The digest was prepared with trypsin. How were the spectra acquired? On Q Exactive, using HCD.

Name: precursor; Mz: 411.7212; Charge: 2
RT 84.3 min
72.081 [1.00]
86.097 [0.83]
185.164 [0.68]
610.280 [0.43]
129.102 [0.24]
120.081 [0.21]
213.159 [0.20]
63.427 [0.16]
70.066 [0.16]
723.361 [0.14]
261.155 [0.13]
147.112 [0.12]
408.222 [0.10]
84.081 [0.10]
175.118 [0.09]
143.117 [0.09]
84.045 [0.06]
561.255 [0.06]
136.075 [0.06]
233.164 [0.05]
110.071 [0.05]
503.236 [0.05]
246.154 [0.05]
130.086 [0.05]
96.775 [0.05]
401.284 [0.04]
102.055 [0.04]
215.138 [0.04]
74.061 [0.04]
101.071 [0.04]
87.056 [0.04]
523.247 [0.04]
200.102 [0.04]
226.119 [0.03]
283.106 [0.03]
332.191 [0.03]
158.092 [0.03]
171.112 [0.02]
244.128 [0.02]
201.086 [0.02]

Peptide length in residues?
7 residues.

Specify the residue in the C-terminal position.
K = lysine.

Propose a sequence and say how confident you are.
VLSDFNK
Confidence: confident

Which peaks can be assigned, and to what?
immonium V 72.081 | immonium K-NH3 84.081 | immonium L/I 86.097 | immonium N 87.056 | immonium F 120.081 | y1-H2O 129.102 | y1-NH3 130.086 | y1 147.112 | a2 185.164 | b2 213.159 | y2-NH3 244.128 | y2 261.155 | y3 408.222 | y4 523.247 | y5 610.280 | y6 723.361

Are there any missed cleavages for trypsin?
No missed cleavages.

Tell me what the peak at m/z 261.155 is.
Peak at m/z 261.155, assigned y2: the last 2 residues (NK), charge 1+.